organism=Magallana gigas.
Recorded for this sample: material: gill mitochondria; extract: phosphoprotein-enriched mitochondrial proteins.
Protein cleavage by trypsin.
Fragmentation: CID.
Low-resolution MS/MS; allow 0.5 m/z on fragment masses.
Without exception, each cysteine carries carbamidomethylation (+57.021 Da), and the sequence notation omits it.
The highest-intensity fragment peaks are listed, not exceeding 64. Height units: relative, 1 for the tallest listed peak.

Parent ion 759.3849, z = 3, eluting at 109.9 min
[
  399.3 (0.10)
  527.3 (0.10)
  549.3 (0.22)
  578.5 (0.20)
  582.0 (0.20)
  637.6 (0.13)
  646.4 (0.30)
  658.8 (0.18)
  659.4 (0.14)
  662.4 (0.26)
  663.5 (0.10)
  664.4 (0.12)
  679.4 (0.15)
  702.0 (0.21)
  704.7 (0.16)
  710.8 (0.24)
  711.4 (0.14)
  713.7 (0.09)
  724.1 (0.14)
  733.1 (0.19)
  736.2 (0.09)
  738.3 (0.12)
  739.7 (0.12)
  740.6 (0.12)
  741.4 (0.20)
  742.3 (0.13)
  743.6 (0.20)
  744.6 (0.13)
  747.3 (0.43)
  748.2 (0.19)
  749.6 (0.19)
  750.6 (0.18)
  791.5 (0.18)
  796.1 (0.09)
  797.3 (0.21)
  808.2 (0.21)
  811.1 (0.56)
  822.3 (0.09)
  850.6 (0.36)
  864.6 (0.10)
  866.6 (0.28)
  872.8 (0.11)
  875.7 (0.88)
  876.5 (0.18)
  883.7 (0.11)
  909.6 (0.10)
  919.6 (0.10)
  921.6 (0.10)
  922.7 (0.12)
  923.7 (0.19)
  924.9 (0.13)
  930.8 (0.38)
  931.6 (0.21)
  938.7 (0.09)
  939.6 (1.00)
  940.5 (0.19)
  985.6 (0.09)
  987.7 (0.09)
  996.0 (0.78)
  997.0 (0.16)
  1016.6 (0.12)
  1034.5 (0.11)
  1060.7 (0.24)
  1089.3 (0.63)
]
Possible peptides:
- VGELQESLEEKDQEINFLR (very high)
Error: -0.1 ppm
Observed mass: 2275.133 Da
Labelled peaks: 939.6 (y15^2), 875.7 (y14^2), 996.0 (y16^2), 1089.3 (y18^2), 811.1 (y13^2), 646.4 (y10^2), 662.4 (y5), 1060.7 (y17^2), 549.3 (y4), 808.2 (b14^2), 582.0 (y9^2), 791.5 (y6), 679.4 (b12^2), 1034.5 (y8), 399.3 (b4), 919.6 (y7), 921.6 (b16^2), 864.6 (b15^2), 663.5 (y5 13C), 527.3 (b5), 985.6 (b9)